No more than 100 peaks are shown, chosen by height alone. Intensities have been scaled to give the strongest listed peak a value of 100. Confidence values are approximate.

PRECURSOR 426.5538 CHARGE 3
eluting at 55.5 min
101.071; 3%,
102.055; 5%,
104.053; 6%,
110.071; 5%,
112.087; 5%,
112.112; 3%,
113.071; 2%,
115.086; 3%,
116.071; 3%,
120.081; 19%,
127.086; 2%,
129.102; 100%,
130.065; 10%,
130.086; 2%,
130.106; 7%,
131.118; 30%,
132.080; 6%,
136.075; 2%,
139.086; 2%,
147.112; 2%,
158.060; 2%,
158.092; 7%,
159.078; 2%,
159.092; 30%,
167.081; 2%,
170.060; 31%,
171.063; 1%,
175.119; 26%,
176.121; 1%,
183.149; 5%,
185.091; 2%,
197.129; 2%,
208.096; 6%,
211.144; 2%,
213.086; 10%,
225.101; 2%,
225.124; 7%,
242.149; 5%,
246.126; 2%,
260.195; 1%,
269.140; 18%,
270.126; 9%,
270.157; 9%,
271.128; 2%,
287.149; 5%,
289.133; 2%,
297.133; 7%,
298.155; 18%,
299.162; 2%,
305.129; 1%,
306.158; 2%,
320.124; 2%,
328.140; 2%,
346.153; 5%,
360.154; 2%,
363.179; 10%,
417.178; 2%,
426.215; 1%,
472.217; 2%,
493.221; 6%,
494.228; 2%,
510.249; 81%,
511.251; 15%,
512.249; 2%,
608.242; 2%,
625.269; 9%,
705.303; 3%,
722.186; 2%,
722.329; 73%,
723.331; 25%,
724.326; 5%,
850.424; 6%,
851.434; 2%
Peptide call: LQWKPDFGMR
Match probability: 0.99
Runners-up: none
Modifications: none; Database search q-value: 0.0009; Protein: Lysine--tRNA ligase (lysS, A0A1I7MXR0); Location: 242-251; Residues whose order the peaks leave open: L1-Q2
Assignments:
imm(Q) 101.071
imm(M) 104.053
imm(R-NH3) 112.087
imm(F) 120.081
y1-NH3 158.092
imm(W) 159.092
y1 175.119
y1 M+1 176.121
PD-CO internal 185.091
PD internal 213.086
b2-NH3 225.124
b2 242.149
y2-NH3 289.133
y2 306.158
DFG internal 320.124
y3-NH3 346.153
PDF internal 360.154
y3 363.179
PDFG internal 417.178
y4-NH3 493.221
y4-NH3 M+1 494.228
y4 510.249
y4 M+1 511.251
y5 625.269
y6-NH3 705.303
y6 722.329
y6 M+1 723.331
y7 850.424
y7 M+1 851.434

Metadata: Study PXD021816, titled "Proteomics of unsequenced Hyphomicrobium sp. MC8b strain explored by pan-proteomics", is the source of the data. The sample was taken from Hyphomicrobium sp. MC8b. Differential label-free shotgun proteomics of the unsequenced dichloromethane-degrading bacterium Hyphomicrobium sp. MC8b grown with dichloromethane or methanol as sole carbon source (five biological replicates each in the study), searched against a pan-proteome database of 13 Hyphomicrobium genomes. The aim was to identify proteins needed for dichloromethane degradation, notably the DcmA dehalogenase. Experimental condition: strain: MC8b; material: cells; medium: mineral minimal medium; time: exponential phase; genome: PRJEB40967. The protein sample was treated with trypsin for digestion. Measured on Q Exactive HF.